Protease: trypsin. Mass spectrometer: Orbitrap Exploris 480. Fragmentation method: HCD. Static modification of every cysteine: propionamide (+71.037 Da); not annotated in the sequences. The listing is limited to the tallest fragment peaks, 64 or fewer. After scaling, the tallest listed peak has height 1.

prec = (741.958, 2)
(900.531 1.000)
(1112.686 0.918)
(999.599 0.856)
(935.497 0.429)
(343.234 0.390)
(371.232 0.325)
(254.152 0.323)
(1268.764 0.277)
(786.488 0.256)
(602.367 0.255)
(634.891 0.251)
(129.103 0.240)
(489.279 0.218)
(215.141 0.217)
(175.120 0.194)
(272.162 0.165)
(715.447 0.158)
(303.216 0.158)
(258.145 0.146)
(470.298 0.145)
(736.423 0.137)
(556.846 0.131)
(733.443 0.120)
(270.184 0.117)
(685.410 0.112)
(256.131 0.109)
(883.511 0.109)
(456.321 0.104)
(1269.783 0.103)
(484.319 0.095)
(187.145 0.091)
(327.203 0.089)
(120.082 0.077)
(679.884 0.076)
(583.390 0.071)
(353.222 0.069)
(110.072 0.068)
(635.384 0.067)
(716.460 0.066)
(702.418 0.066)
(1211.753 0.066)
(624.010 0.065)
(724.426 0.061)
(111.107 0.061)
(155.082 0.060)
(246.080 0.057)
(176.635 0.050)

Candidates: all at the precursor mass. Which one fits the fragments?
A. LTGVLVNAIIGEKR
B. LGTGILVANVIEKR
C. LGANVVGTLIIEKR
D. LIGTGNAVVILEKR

Candidate A: LTGVLVNAIIGEKR.

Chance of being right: 99%
Identified fragments:
ion	m/z
y8	900.53
y10	1112.69
y9	999.60
a4	343.23
b4	371.23
b3-H2O	254.15
y12	1268.76
y7	786.49
y5	602.37
y12 2+	634.89
y4	489.28
b2	215.14
y1	175.12
b3	272.16
y6	715.45
y2	303.22
int EK	258.15
y10 2+	556.85
p-NH3 2+	733.44
int GVL	270.18
y13 2+	685.41
y8-NH3	883.51
a5	456.32
b5	484.32
a2	187.15
int LVN	327.20
b6	583.39
b4-H2O	353.22
y11	1211.75